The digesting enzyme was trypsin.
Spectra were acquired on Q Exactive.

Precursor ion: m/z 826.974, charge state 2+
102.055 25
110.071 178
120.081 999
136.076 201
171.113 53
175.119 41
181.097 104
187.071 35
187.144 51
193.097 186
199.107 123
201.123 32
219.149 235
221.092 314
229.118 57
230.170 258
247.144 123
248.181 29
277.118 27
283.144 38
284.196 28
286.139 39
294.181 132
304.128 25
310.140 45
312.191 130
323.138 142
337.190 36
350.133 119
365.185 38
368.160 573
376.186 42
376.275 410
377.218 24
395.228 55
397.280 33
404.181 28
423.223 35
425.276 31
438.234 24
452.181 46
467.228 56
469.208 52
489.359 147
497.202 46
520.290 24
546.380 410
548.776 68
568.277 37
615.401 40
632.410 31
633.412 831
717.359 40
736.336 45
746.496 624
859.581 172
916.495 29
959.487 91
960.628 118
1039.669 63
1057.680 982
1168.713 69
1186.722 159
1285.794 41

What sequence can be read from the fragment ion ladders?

Given a precursor m/z of 826.974 and a charge of 2+, the neutral mass equals 1651.933 Da.

The y series is read from the C-terminus and starts from water plus a proton (19.018):
y1 376.275: +357.257 = K(+229.16)
y2 489.359: +113.084 = L/I
y3 546.380: +57.021 = G
y4 633.412: +87.032 = S
y5 746.496: +113.084 = L/I
y6 859.581: +113.085 = L/I
y7 960.628: +101.047 = T
y8 1057.680: +97.052 = P
y9 1186.722: +129.042 = E
y10 1285.794: +99.072 = V
Step from the last y ion to MH+: 367.15 = a gap (residues unknown)

b-ion ladder, read starting at the N-terminus, from a single proton (1.007):
b2 221.092: +220.085 = perhaps G + Y (order unknown)
b3 368.160: +147.068 = F
b4 467.228: +99.068 = V

Together the steps give <220.085>FVEPTLLSGLK(+229.16), with each open stretch written as its mass. I and L are not distinguished.

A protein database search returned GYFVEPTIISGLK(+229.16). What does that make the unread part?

220.085: GY, 220.085 by calculation
Total: 1651.939 Da calculated, 1651.933 Da from the precursor.

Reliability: 0.99
Ions assigned: 120.081: imm(F) | 1057.680: y8 | 633.412: y4 | 746.496: y5 | 368.160: b3 | 546.380: y3 | 376.275: y1 | 221.092: b2 | 230.170: tag ion | 219.149: internal-FV-CO | 136.076: imm(Y) | 193.097: a2 | 859.581: y6 | 1186.722: y9 | 489.359: y2 | 294.181: internal-PTI-H2O | 312.191: internal-PTI | 247.144: internal-FV | 199.107: internal-PT | 960.628: y7 | 181.097: internal-PT-H2O | 1168.713: y9-H2O | 1039.669: y8-H2O | 229.118: internal-VE | 467.228: b4 | 171.113: internal-GL | 376.186: internal-FVE | 1285.794: y10 | 615.401: y4-H2O | 201.123: internal-IS | 425.276: internal-PTII | 102.055: imm(E)